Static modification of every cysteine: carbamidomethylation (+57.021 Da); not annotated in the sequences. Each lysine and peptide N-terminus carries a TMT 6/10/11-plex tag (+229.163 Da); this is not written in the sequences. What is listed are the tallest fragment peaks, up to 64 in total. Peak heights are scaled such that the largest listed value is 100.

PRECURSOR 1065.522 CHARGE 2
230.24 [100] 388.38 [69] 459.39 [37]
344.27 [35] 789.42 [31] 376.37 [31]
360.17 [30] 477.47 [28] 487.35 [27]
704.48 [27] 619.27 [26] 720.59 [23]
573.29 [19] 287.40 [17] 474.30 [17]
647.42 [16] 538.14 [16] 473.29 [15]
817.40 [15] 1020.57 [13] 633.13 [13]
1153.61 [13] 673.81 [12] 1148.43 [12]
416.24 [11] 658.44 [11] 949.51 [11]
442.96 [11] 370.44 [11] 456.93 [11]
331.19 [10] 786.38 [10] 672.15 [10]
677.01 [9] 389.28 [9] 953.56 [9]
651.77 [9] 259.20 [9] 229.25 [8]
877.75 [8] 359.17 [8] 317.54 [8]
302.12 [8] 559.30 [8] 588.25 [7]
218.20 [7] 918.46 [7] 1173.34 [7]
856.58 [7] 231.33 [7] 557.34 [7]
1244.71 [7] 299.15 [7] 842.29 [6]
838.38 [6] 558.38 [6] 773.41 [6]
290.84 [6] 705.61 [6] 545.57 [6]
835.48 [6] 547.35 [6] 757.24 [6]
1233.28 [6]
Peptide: GTVCGLCGNFDDQTK (very high)
Theoretical neutral mass: 2129.0287 Da
Explained intensity: 43%
Bond coverage: 12 of 14
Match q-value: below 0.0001
Organism: Mus musculus
Residues whose order the peaks leave open: G8-N9, D12-Q13
Fragment annotation: a1 259.20, b1 287.40, a2 360.17, b2-H2O 370.44, y1 376.37, b2 388.38, b2 iso1 389.28, a3 459.39, y2 477.47, b3 487.35, b4 647.42, b5 704.48, b5 iso1 705.61, y4 720.59, a6 789.42, b6 817.40, y5 835.48, b9 1148.43, y8 1153.61

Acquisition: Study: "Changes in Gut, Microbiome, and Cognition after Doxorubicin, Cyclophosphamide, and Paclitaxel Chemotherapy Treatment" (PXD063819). This sample is of Mus musculus origin. The peptides come from proteins digested with trypsin. Analysis was carried out on Orbitrap Eclipse. MS2 resolution: low (0.5 m/z tolerance).